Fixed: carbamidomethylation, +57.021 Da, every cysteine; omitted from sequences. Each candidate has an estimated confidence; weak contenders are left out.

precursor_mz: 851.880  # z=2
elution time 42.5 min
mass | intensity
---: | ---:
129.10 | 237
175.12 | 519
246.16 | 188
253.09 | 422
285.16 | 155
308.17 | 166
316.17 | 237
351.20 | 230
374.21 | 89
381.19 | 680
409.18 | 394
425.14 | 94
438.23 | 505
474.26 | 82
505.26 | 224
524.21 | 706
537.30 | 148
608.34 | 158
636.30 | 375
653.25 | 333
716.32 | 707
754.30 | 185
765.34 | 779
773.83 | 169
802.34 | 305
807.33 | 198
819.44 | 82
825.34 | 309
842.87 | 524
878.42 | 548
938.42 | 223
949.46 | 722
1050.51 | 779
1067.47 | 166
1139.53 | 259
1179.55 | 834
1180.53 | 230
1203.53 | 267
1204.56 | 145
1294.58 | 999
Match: VGN[+0.9840]HDETAIEMMQAR
Confidence: 99%
Mods: deamidation on N3; Molecular formula: C68H111N21O26S2; Calculated monoisotopic mass: 1701.7451 Da; Share of listed intensity explained: 79%; Taxon: Myxococcus xanthus; Neutral mass: 1701.745 Da
Fragment assignments: a2 (129.10) | y1 (175.12) | y2 (246.16) | internal N[+0.9840]H (253.09) | y3 (374.21) | a4 (381.19) | b4 (409.18) | internal GN[+0.9840]HD (425.14) | y4 (505.26) | b5 (524.21) | y5 (636.30) | y12^2 (716.32) | b7 (754.30) | y6 (765.34) | y13^2 (773.83) | y14^2 (802.34) | b8-18 (807.33) | b8 (825.34) | precursor-18^2 (842.87) | y7 (878.42) | b9 (938.42) | y8 (949.46) | y9 (1050.51) | b10 (1067.47) | y10 (1179.55) | y11 (1294.58)

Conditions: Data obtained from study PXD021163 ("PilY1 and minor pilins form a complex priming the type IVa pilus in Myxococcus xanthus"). Sampled organism(s): Myxococcus xanthus DK 1622. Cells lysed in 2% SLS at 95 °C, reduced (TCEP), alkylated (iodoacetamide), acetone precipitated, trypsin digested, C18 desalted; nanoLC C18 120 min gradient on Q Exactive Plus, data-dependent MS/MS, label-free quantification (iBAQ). The sample: strain: DK1622 derivative. The protease here was trypsin.